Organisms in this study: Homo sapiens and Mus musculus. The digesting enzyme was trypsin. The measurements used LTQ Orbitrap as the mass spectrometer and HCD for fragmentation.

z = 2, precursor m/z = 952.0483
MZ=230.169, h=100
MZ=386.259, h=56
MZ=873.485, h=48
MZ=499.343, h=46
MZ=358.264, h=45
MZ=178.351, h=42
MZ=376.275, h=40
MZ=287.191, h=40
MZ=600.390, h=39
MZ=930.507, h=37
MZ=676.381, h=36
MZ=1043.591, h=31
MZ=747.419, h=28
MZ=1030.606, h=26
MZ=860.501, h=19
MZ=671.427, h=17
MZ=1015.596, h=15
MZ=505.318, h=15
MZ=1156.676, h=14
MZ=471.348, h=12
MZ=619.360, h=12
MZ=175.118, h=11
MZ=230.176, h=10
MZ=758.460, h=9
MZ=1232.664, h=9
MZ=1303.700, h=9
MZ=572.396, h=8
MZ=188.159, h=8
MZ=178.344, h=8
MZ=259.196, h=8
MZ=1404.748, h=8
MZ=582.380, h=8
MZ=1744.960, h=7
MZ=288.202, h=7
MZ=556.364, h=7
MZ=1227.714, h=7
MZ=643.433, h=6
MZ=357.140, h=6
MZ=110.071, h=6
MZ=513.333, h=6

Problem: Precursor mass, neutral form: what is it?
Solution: Neutral mass = 2 × (m/z − 1.00728) = 1902.082 Da.

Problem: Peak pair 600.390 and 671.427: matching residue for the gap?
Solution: Taking the difference yields 71.037, in agreement with alanine (A), residue mass 71.037.

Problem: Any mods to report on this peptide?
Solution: Yes, it has a TMT 6/10/11-plex tag on the N-terminus and a TMT 6/10/11-plex tag on K15.

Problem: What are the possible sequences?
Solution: (+229.16)-GVLTASDGLLAGNEK(+229.16) [almost certain, 99%]

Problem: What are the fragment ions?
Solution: whole tag 230.169 | a1 259.196 | b1 287.191 | a2 358.264 | y1 376.275 | b2 386.259 | a3 471.348 | b3 499.343 | y2 505.318 | a4 572.396 | b4-H2O 582.380 | b4 600.390 | y3 619.360 | a5 643.433 | b5 671.427 | y4 676.381 | y5 747.419 | b6 758.460 | y6 860.501 | b7 873.485 | b8 930.507 | a9 1015.596 | y8 1030.606 | b9 1043.591 | b10 1156.676 | b11 1227.714 | y10 1232.664 | y11 1303.700 | y12 1404.748

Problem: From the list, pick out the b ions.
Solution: b1, b2, b3, b4, b5, b6, b7, b8, b9, b10 and b11.

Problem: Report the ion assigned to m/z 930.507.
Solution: The ion b8 gives the peak at m/z 930.507; it corresponds to the first 8 residues (GVLTASDG), charge 1+.